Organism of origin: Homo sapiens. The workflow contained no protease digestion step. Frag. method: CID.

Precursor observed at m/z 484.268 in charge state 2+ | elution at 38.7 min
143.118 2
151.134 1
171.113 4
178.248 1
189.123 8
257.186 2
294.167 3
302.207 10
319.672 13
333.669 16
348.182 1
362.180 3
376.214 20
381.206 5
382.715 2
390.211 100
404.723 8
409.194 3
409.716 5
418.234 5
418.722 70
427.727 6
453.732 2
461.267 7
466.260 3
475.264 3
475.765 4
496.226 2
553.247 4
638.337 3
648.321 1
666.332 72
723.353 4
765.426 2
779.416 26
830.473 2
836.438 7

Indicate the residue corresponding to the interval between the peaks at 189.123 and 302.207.
Subtraction gives 113.084, which matches the residue mass of leucine or isoleucine (L/I) (113.084).

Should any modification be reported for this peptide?
The answer is no.

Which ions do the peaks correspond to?
mz,ion
171.11,y2-18
189.12,y2
294.17,b2
302.21,y3
333.67,b6^2+
390.21,b7^2+
409.19,b3
409.72,b8-18^2+
418.72,b8^2+
475.26,precursor-18^2+
496.23,b4
553.25,b5
638.34,a6
648.32,b6-18
666.33,b6
779.42,b7
830.47,y8
836.44,b8

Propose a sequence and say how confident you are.
HRDSGILGL (almost certain)

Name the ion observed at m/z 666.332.
It is b6 at m/z 666.332: the first 6 residues (HRDSGI), charge 1+.

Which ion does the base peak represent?
Peak at m/z 390.211, assigned b7^2+: the first 7 residues (HRDSGIL), charge 2+.

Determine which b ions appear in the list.
b2, b3, b4, b5, b6, b7 and b8.

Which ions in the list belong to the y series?
y2, y3 and y8.